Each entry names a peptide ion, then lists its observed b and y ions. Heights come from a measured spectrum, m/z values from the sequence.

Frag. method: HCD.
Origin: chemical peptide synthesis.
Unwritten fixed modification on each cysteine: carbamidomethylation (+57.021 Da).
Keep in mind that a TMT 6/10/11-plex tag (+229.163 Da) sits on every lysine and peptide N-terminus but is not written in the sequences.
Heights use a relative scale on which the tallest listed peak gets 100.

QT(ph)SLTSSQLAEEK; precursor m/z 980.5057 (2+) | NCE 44
358.229 100 [b1]
376.276 99 [y1]
505.318 61 [y2]
634.361 39 [y3]
705.398 50 [y4]
818.482 21 [y5]
946.541 5 [y6]
1033.573 9 [y7]
1120.605 11 [y8]
1221.652 8 [y9]

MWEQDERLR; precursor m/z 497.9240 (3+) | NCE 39
175.119 23 [y1]
222.656 13 [y3^2+]
287.177 100 [y4^2+]
288.203 11 [y2]
344.690 2 [y5^2+]
361.211 26 [b1]
408.720 9 [y6^2+]
444.304 2 [y3]
473.241 1 [y7^2+]
547.290 17 [b2]
566.281 8 [y8^2+]
573.347 3 [y4]
602.785 4 [b7^2+]
676.333 12 [b3]
804.391 2 [b4]
919.418 10 [b5]

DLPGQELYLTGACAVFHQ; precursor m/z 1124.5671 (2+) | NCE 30
147.076 8 [y1]
284.135 100 [y2]
345.197 54 [b1]
431.204 60 [y3]
458.281 71 [b2]
530.272 12 [y4]
555.334 5 [b3]
601.309 9 [y5]
612.355 5 [b4]
740.414 11 [b5]
761.340 10 [y6]
832.377 3 [y7]
869.457 18 [b6]
889.398 11 [y8]
895.930 2 [y16^2+]
952.472 1 [y17^2+]
982.541 23 [b7]
990.446 11 [y9]
1051.533 15 [b17^2+]
1103.530 9 [y10]
1145.604 23 [b8]
1258.688 19 [b9]
1266.594 5 [y11]
1359.736 9 [b10]
1379.678 2 [y12]
1416.757 3 [b11]
1487.794 7 [b12]
1508.720 2 [y13]
1647.825 3 [b13]
1718.862 5 [b14]
1790.853 6 [y16]
1817.931 9 [b15]
1903.937 1 [y17]
1964.999 4 [b16]

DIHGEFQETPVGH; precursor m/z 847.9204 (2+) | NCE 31
156.077 100 [y1]
213.098 76 [y2]
312.167 4 [y3]
345.197 28 [b1]
409.219 78 [y4]
458.281 17 [b2]
464.740 5 [b6^2+]
510.267 20 [y5]
528.769 17 [b7^2+]
593.291 24 [b8^2+]
595.340 26 [b3]
643.814 27 [b9^2+]
652.362 7 [b4]
692.341 8 [b10^2+]
741.875 11 [b11^2+]
781.404 22 [b5]
928.473 18 [b6]
1056.531 15 [b7]
1185.574 27 [b8]
1286.621 28 [b9]
1482.743 13 [b11]
1539.764 14 [b12]

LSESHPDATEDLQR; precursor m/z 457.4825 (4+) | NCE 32
175.119 40 [y1]
208.634 9 [y3^2+]
303.178 75 [y2]
392.214 18 [b5^2+]
416.262 56 [y3]
440.740 6 [b6^2+]
498.253 100 [b7^2+]
531.289 84 [y4]
533.772 66 [b8^2+]
559.329 5 [b3]
584.296 23 [b9^2+]
646.361 9 [b4]
648.817 10 [b10^2+]
660.331 23 [y5]
706.331 26 [b11^2+]
783.420 50 [b5]

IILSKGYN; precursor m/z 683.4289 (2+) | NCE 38
343.254 100 [b1]
456.338 68 [b2]
507.360 25 [b5^2+]
535.871 24 [b6^2+]
569.422 39 [b3]
617.402 36 [b7^2+]
656.454 21 [b4]
710.403 18 [y4]
797.435 40 [y5]
910.520 35 [y6]
1023.604 46 [y7]

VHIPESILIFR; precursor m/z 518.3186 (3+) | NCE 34
175.119 4 [y1]
233.652 10 [b2^2+]
290.194 4 [b3^2+]
322.187 5 [y2]
329.239 13 [b1]
338.721 2 [b4^2+]
403.242 6 [b5^2+]
435.271 10 [y3]
446.758 6 [b6^2+]
466.298 100 [b2]
487.787 48 [y8^2+]
548.355 20 [y4]
579.382 45 [b3]
661.440 7 [y5]
748.472 31 [y6]
877.514 13 [y7]
974.567 20 [y8]

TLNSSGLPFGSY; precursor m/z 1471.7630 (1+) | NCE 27
331.218 1 [b1]
444.302 3 [b2]
558.345 6 [b3]
570.256 9 [y5]
645.377 6 [b4]
683.340 1 [y6]
732.409 9 [b5]
789.430 17 [b6]
902.514 100 [b7]
999.567 2 [b8]
1028.468 1 [y10]
1141.552 1 [y11]
1146.636 14 [b9]
1203.657 7 [b10]
1290.689 11 [b11]

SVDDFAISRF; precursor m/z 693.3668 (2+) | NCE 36
166.086 4 [y1]
317.202 28 [b1]
322.187 6 [y2]
409.219 9 [y3]
416.271 12 [b2]
522.303 4 [y4]
531.298 48 [b3]
593.341 25 [y5]
610.827 29 [b9^2+]
646.325 100 [b4]
740.409 69 [y6]
793.393 26 [b5]
855.436 28 [y7]
864.430 54 [b6]
970.463 7 [y8]
977.514 12 [b7]
1064.546 5 [b8]
1069.531 8 [y9]

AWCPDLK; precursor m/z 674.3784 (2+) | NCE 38
301.207 79 [b1]
376.276 38 [y1]
487.287 43 [b2]
489.360 100 [y2]
604.387 7 [y3]
647.317 50 [b3]
701.440 87 [y4]
859.397 49 [b5]
861.470 29 [y5]
972.481 8 [b6]
1047.549 19 [y6]

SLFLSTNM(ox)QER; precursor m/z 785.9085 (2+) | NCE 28
175.119 99 [y1]
304.162 8 [y2]
317.202 90 [b1]
430.286 94 [b2]
432.220 17 [y3]
577.355 100 [b3]
690.439 89 [b4]
693.298 8 [y5]
794.346 14 [y6]
878.518 16 [b6]
881.378 34 [y7]
992.561 21 [b7]
994.462 19 [y8]
1141.531 20 [y9]
1254.615 16 [y10]
1396.698 17 [b10]

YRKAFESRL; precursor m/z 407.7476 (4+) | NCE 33
132.102 5 [y1]
275.171 16 [b2^2+]
288.203 3 [y2]
302.869 7 [b3^3+]
326.177 2 [y5^2+]
326.548 3 [b4^3+]
361.695 3 [y6^2+]
375.235 70 [y3]
375.571 6 [b5^3+]
393.234 100 [b1]
412.586 3 [y8^3+]
418.585 33 [b6^3+]
447.596 27 [b7^3+]
504.278 36 [y4]
540.324 12 [y7^2+]
651.346 17 [y5]
670.890 2 [b7^2+]
722.383 10 [y6]

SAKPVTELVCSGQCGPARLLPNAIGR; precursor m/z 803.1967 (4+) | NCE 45
175.119 37 [y1]
232.140 14 [y2]
317.202 21 [b1]
345.224 5 [y3]
373.252 31 [b3^2+]
388.239 18 [b2]
416.262 7 [y4]
421.779 4 [b4^2+]
471.313 19 [b5^2+]
505.317 2 [y9^2+]
521.837 23 [b6^2+]
530.305 4 [y5]
586.358 100 [b7^2+]
589.362 11 [y11^2+]
617.873 4 [y12^2+]
627.357 53 [y6]
642.900 47 [b8^2+]
692.434 22 [b9^2+]
697.888 3 [y13^2+]
740.441 20 [y7]
745.497 15 [b3]
761.917 2 [y14^2+]
772.450 7 [b10^2+]
786.421 4 [b18^3+]
790.428 5 [y15^2+]
815.966 2 [b11^2+]
824.115 2 [b19^3+]
833.944 8 [y16^2+]
842.550 1 [b4]
853.525 19 [y8]
913.959 13 [y17^2+]
941.618 2 [b5]
963.493 9 [y18^2+]
1012.556 3 [b25^3+]
1020.036 12 [y19^2+]
1042.666 2 [b6]
1084.557 5 [y20^2+]
1135.081 7 [y21^2+]
1171.709 7 [b7]
1233.141 15 [y23^2+]
1284.793 3 [b8]

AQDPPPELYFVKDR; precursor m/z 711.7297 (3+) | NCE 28
175.119 16 [y1]
301.207 4 [b1]
429.266 3 [b2]
447.274 2 [y5^2+]
528.806 2 [y6^2+]
544.293 84 [b3]
585.348 9 [y7^2+]
641.346 4 [b4]
698.395 7 [y9^2+]
746.472 1 [y4]
746.922 13 [y10^2+]
795.448 100 [y11^2+]
893.541 2 [y5]
964.494 3 [b7]
980.035 10 [b13^2+]
1056.604 2 [y6]
1395.783 1 [y9]